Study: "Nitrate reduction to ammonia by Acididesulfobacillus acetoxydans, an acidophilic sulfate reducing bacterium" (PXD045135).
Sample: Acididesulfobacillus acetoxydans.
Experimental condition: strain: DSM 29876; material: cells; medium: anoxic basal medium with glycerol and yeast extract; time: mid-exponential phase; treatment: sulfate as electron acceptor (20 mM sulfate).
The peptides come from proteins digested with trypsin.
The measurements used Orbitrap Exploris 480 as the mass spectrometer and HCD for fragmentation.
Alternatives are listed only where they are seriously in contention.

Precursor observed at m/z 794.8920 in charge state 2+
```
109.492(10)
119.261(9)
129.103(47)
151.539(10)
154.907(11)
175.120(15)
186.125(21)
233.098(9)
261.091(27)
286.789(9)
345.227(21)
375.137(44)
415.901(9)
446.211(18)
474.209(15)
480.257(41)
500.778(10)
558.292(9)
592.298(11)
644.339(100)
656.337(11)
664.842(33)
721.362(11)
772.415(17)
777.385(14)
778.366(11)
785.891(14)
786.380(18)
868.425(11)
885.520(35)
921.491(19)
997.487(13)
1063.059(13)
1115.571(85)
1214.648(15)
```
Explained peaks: 175.120 y1; 345.227 y3; 644.339 y6; 885.520 y8; 500.778 y9++; 1115.571 y10; 558.292 y10++; 1214.648 y11; 664.842 y12++; 261.091 b2; 375.137 b3; 474.209 b4; 656.337 y12-NH3++; 233.098 a2; 446.211 a4; 785.891 p-H2O++; 786.380 p-NH3++
Shortlist:
1. MENVN[Deamidated]DLKPSDIGR (confidence 0.98)
Monoisotopic mass: 1587.7563 Da; Share of listed intensity explained: 63%; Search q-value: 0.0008; Protein match: 4Fe-4S ferredoxin-type, iron-sulphur binding domain protein (DEACI_2849, A0A8S0XC87); Organism: Acididesulfobacillus acetoxydans